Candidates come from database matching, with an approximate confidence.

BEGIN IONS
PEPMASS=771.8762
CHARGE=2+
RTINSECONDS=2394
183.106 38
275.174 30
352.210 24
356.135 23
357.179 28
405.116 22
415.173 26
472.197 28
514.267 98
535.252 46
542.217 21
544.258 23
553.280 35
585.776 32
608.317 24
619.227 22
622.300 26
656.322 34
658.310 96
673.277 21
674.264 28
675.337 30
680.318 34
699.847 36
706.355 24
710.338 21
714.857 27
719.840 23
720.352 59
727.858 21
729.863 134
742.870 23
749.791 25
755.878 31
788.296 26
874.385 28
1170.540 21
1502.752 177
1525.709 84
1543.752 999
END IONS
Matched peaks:
y4: 514.267
y11^2+: 658.310
y12^2+: 714.857
b3: 357.179
b4: 472.197
b6: 673.277
b7: 788.296
Interpretation: NIEDNSDKIYFGK - good
Calculated monoisotopic mass: 1541.7362 Da | Mass error: +1.1 ppm | Matched intensity: 13% | Cleavages seen: 7 of 12 | Species: Flavobacterium johnsoniae

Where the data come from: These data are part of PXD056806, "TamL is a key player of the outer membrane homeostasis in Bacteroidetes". The sample originates from Flavobacterium johnsoniae. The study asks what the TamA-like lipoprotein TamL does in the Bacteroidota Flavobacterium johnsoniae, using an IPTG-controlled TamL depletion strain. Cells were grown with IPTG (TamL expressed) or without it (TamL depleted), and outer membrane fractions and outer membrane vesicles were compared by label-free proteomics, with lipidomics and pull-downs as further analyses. The sample: medium: CYE medium. Proteins were proteolysed with trypsin. The measurements were made on timsTOF Pro.